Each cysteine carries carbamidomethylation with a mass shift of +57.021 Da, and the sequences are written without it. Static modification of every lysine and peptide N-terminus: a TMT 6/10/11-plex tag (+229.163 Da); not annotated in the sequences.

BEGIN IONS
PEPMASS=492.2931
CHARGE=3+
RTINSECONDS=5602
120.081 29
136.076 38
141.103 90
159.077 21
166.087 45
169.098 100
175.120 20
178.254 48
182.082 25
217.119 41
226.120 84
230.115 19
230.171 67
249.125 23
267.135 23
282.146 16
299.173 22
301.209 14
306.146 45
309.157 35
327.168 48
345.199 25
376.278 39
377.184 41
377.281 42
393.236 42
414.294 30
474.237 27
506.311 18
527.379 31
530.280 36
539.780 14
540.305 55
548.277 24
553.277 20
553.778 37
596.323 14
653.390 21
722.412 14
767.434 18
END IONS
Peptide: AILADQQAFLR (0.90)
PTMs: only the fixed ones
Precursor error: +4.6 ppm
Cleavages seen: 5 of 10
Species: Desulfitobacterium hafniense
Precursor neutral mass: 1473.857 Da
Order taken from the database: A4-Q7, A8-L10
What each peak is: 230.17 cleaved tag; 527.38 b3; 414.29 b2; 120.08 imm(F); 175.12 y1; 506.31 y4; 301.21 b1

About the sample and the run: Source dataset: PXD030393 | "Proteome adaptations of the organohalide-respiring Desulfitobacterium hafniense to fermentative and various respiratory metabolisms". Sample from Desulfitobacterium hafniense DCB-2. Sample details: strain: DCB-2; material: cells; extract: OFF-Gel peptide fraction; fraction: 06. Proteolysis: trypsin. The mass spectrometer used was Orbitrap Fusion Lumos, with HCD as the fragmentation method.